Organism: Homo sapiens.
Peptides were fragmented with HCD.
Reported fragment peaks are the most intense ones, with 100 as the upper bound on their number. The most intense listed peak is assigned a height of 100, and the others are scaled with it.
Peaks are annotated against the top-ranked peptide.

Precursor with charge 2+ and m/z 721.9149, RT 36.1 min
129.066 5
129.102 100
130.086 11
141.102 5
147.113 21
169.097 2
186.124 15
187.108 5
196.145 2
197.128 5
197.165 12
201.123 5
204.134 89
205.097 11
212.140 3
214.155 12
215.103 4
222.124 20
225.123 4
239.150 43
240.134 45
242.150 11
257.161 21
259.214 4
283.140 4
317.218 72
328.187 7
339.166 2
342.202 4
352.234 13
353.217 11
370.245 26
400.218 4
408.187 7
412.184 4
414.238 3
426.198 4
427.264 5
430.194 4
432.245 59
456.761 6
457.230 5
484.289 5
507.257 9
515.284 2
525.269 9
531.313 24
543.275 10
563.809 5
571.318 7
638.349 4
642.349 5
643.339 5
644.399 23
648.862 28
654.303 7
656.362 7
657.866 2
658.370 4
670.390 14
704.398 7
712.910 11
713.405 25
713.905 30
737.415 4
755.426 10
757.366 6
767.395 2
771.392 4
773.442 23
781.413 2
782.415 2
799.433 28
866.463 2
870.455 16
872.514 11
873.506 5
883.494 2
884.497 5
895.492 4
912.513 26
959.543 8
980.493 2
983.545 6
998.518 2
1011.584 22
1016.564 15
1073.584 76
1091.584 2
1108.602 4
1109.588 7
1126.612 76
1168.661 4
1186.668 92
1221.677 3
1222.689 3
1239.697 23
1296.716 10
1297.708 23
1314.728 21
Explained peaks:
- y1-H2O, 129.102
- y12, 1186.668
- y2, 204.134
- y11, 1073.584
- b11, 1126.612
- y3, 317.218
- y4, 432.245
- b2-NH3, 240.134
- b2-H2O, 239.150
- p-NH3²⁺ isotope, 713.905
- b13²⁺, 648.862
- b8, 799.433
- b9, 912.513
- b3, 370.245
- p-NH3²⁺, 713.405
- y5, 531.313
- y13-NH3, 1297.708
- y6, 644.399
- b12, 1239.697
- y7, 773.442
- b10, 1011.584
- b2, 257.161
- y13, 1314.728
- y1, 147.113
- y10, 1016.564
- y2-H2O, 186.124
- b7, 670.390
- b3-H2O, 352.234
- internal QL-CO, 214.155
- b3-NH3, 353.217
- y1-NH3, 130.086
- p-H2O²⁺, 712.910
- y8, 872.514
- internal QL, 242.150
- y7-H2O, 755.426
- b13, 1296.716
- y9, 959.543
- internal LVD, 328.187
- b11-NH3, 1109.588
- b6, 571.318
- b9²⁺, 456.761
- y2-NH3, 187.108
- b11²⁺, 563.809
- b5, 484.289
- internal ELVD, 457.230
- b4, 427.264
- b11-H2O, 1108.602
- y12-H2O, 1168.661
- b9-NH3, 895.492
- internal VD, 215.103
- internal VEL, 342.202
- b8²⁺, 400.218
- b12-H2O isotope, 1222.689
- b12-H2O, 1221.677
- y4-H2O, 414.238
- b8-H2O, 781.413
- y13²⁺, 657.866
Best hit: KQLGGSVELVDIGK
Match confidence: 0.99
Other candidates: -
Chemical formula: C63H111N17O21; Theoretical neutral mass: 1441.8140 Da; Bonds covered: 13 of 13; Protein match: Cytosolic non-specific dipeptidase (CNDP2, Q96KP4); Taxon: Homo sapiens; Neutral mass: 1441.815 Da; Order not fixed by the main ion series: none